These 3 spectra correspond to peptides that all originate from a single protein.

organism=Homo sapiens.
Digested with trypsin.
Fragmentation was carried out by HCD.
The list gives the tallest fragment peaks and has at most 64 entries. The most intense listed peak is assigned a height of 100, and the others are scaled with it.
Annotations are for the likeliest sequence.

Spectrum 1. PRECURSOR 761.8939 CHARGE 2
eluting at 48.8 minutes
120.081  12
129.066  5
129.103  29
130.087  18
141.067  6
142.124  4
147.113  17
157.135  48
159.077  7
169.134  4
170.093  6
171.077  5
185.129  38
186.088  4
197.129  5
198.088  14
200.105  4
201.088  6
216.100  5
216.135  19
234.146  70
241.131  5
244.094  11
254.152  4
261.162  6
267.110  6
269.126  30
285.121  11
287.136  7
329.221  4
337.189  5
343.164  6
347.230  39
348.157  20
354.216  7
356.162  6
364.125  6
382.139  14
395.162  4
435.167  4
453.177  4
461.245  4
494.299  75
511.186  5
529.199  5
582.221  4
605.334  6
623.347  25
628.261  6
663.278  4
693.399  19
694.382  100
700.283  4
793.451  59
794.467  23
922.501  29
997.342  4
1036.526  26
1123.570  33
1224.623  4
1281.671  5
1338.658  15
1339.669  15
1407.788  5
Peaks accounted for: 694.382: y(6), 494.299: y(4), 234.146: y(2), 793.451: y(7), 157.135: a(2), 347.230: y(3), 185.129: b(2), 1123.570: y(10), 129.103: y(1)-H2O, 922.501: y(8), 1036.526: y(9), 623.347: y(5), 348.157: AQ(deam)F internal, 216.135: y(2)-H2O, 130.087: y(1)-NH3, 147.113: y(1), 1339.669: y(13)+i, 1338.658: y(13), 198.088: GGT-H2O internal, 120.081: Imm-F, 244.094: NE internal, 287.136: AGGT internal, 159.077: GT internal, 343.164: NEV internal, 201.088: AQ(deam) internal, 261.162: FL internal, 605.334: y(5)-H2O, 141.067: GT-H2O internal, 216.100: GGT internal, 129.066: AG internal, 1224.623: y(11), 461.245: AQ(deam)FL internal, 329.221: y(3)-H2O, 186.088: AGG internal
Likeliest peptide: IAGGTSNEVAQ(deam)FLSK (99%)

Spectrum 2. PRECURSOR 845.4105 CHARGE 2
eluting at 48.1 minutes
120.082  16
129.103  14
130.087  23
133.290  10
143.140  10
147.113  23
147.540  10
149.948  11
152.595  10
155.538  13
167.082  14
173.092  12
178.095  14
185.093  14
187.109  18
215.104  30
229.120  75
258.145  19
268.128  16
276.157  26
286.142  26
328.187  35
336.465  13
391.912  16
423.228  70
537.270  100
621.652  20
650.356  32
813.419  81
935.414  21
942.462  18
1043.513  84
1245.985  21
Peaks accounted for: 537.270: y(4), 1043.513: y(8), 813.419: y(6), 229.120: b(2), 423.228: y(3), 328.187: b(3), 650.356: y(5), 215.104: DV internal, 276.157: y(2), 286.142: DVA internal, 147.113: y(1), 130.087: y(1)-NH3, 258.145: y(2)-H2O, 187.109: DV-CO internal, 942.462: y(7), 120.082: Imm-F, 129.103: y(1)-H2O, 173.092: AT internal
Likeliest peptide: LDVATM(ox)TEYLNFEK (99%)

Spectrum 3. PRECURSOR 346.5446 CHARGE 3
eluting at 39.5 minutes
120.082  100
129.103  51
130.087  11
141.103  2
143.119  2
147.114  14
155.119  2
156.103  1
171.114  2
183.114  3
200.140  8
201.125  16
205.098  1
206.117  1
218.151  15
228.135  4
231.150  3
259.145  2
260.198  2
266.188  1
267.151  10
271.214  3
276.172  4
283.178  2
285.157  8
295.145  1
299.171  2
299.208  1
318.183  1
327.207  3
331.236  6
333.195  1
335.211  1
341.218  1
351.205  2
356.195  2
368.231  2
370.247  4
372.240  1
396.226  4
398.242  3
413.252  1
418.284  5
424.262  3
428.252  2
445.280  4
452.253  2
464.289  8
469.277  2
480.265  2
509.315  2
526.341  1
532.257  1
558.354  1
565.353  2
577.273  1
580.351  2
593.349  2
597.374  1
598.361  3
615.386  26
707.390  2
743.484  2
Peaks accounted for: 120.082: Imm-F, 129.103: y(1)-H2O, 615.386: y(6), 201.125: y(2)-NH3, 218.151: y(2), 147.114: y(1), 130.087: y(1)-NH3, 267.151: a(2), 285.157: GLN internal, 200.140: y(2)-H2O, 331.236: y(3), 228.135: LN internal, 445.280: y(4), 276.172: FK internal, 398.242: GLNI internal, 598.361: y(6)-NH3, 565.353: a(5), 428.252: y(4)-NH3, 480.265: b(4), 593.349: b(5), 143.119: GL-CO internal, 743.484: y(7), 299.171: NIA internal, 707.390: b(6), 171.114: GL internal, 413.252: KGLN internal, 295.145: b(2), 333.195: FKG internal, 372.240: y(7)²⁺, 299.208: KGL internal, 341.218: LNI internal
Likeliest peptide: FFKGLNIAK (99%)

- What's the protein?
  Epithelial splicing regulatory protein 1 (ESRP1, Q6NXG1).

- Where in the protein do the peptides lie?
  LDVATMTEYLNFEK (156-169), FFKGLNIAK (244-252), IAGGTSNEVAQFLSK (308-322).

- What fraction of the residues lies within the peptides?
  covered=38; length=681 residues; coverage=6%